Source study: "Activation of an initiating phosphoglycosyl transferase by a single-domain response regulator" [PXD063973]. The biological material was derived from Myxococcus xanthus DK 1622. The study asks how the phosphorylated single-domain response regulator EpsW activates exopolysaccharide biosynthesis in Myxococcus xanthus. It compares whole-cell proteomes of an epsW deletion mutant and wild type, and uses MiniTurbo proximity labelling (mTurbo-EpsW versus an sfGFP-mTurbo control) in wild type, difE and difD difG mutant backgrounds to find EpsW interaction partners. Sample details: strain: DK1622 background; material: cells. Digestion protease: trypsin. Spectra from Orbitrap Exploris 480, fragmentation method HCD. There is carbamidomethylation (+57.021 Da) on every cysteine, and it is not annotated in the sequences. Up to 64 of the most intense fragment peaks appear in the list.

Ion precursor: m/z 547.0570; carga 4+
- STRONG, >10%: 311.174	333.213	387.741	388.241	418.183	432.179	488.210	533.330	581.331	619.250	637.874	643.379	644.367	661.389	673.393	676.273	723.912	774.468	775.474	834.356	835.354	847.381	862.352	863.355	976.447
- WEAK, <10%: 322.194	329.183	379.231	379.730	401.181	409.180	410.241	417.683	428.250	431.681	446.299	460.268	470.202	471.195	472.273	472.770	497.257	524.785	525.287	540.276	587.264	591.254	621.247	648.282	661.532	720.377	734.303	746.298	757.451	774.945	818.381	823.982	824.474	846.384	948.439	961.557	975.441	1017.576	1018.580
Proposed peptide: LDGGPVVTTALLELGPHRPSR (confidence 90%)
Formula: C96H161N29O29; Theoretical neutral mass: 2184.2015 Da; Error: -1.2 ppm; Bond coverage: 7 of 20; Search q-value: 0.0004; Organism: Myxococcus xanthus; Precursor neutral mass: 2184.199 Da
Labelled peaks: 581.331 [y10^2], 637.874 [y11^2], 723.912 [y13^2], 673.393 [y12^2], 525.287 [y9^2 13C], 524.785 [y9^2], 460.268 [y8^2], 823.982 [y15^2]
Apparently also in the isolation window: RDESMGWLQSIVSK/3 at m/z 545.94, with 333.213 [y3], 401.181 [b3], 446.299 [y4], 488.210 [b4], 533.330 [y5], 619.250 [b5], 661.389 [y6], 676.273 [b6], 862.352 [b7], 975.441 [b8], 1017.576 [y9]